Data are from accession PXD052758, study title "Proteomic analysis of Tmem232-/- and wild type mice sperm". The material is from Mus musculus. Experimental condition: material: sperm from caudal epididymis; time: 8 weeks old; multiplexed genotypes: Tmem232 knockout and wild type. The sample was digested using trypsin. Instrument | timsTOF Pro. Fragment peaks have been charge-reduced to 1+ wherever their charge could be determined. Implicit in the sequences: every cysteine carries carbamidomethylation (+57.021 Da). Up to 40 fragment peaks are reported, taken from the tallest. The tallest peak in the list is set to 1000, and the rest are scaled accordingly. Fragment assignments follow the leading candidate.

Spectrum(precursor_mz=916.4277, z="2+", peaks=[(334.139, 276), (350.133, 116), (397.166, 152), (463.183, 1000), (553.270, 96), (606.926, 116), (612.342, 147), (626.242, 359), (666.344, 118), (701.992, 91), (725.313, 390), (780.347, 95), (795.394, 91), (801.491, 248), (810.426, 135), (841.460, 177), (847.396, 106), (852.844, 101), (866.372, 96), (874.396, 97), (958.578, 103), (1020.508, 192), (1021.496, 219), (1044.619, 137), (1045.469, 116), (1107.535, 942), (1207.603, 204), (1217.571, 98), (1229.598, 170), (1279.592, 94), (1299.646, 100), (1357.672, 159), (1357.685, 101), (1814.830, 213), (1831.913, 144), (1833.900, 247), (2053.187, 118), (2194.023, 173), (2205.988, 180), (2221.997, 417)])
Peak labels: b3 (334.14) | int. GYE (350.13) | b4 (463.18) | y5 (553.27) | b5 (626.24) | y6 (666.34) | b6 (725.31) | y9 (1020.51) | y10 (1107.54) | b11 (1279.59)
Possible peptides:
1. (ac)-AGYEYVSPEQLSGFDK | 90%
Chemical formula: C83H118N18O29 | Theoretical neutral mass: 1830.8312 Da | Share of listed intensity explained: 44% | Bond coverage: 7 of 15 | Observed mass: 1830.841 Da | Stretches of unproven order: A1-Y3, P8-Q10, S12-K16